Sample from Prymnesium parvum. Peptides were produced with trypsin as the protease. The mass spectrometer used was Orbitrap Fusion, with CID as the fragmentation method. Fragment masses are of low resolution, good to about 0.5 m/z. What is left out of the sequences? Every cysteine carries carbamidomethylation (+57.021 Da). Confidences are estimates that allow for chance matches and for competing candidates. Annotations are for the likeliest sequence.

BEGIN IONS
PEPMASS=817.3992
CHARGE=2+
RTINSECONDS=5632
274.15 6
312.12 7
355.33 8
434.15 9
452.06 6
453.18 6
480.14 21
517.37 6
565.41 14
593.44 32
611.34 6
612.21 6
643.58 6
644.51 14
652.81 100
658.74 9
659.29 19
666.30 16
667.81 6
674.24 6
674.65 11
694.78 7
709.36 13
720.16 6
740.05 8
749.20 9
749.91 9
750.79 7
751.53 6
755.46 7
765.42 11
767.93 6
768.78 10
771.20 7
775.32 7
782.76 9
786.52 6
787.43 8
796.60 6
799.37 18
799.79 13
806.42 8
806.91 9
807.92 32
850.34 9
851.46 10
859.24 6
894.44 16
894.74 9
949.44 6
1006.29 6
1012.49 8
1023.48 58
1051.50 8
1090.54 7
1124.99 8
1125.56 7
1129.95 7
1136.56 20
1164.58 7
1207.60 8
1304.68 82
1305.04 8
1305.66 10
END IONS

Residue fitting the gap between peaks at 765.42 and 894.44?
Gap: 129.02 | Match: glutamate (E) | Residue mass: 129.04

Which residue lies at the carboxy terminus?
Lysine (K)

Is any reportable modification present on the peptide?
No, none to report.

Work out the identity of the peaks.
434.15 is y4, 565.41 is y5, 666.30 is y6, 765.42 is y7, 894.44 is y8, 1023.48 is y9, 1136.56 is y10, 1207.60 is y11, 1304.68 is y12, 652.81 is y12++, 709.36 is y13++, 611.34 is b6, 312.12 is b3-H2O, 480.14 is b5-H2O, 593.44 is b6-H2O, 851.46 is b8-H2O, 1051.50 is b10-H2O, 807.92 is precursor-H2O++

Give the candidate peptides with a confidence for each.
ESLPAIEEVTMDATK (confidence 99%)

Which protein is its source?
Nucleolar protein 56 (AB1Y20_023703, A0AB34JFG4), residues 232 to 246.

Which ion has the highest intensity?
m/z 652.81 is due to y12++, that is, the last 12 residues (PAIEEVTMDATK), charge 2+.